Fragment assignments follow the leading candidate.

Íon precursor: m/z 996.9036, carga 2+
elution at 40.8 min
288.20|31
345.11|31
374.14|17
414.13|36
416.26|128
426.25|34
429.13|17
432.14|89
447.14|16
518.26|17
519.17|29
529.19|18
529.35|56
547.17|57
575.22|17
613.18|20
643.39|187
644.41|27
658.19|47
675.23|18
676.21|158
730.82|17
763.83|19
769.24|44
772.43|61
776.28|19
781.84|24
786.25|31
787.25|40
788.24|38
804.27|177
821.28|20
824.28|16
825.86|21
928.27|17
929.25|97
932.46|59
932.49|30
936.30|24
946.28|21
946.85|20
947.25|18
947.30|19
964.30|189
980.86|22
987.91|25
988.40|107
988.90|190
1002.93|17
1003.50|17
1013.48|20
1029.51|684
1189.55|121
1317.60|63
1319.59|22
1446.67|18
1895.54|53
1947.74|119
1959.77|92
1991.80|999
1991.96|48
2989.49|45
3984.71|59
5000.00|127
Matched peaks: 288.20 (y2), 416.26 (y3), 529.35 (y4), 643.39 (y5), 772.43 (y6), 932.46 (y7), 1029.51 (y8), 1189.55 (y9), 1317.60 (y10), 1446.67 (y11), 345.11 (b3), 432.14 (b4), 547.17 (b5), 676.21 (b6), 804.27 (b7), 964.30 (b8), 414.13 (b4-H2O), 658.19 (b6-H2O), 786.25 (b7-H2O), 946.28 (b8-H2O), 936.30 (a8), 987.91 (precursor-H2O^2), 988.40 (precursor-NH3^2), 988.90 (precursor-NH3^2 M+1)
Proposed peptide: DDNSDEQC[Carbamidomethyl]PC[Carbamidomethyl]ENIQIR
Probability correct: 99%
Modified residues: carbamidomethylation on C8 and carbamidomethylation on C10; Molecular formula: C76H121N25O34S2; Calculated mass: 1991.7949 Da; Cleavages seen: 12 of 15; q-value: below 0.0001; Measured neutral mass: 1991.793 Da

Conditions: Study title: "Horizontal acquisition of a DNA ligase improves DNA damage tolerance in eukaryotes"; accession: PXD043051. The sample was taken from Adineta vaga. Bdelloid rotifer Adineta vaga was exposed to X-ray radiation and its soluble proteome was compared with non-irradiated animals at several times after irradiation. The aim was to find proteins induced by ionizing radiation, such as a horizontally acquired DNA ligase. Sample details: material: whole animal soluble protein extract. Cleavage enzyme: trypsin. These spectra were measured on timsTOF Pro.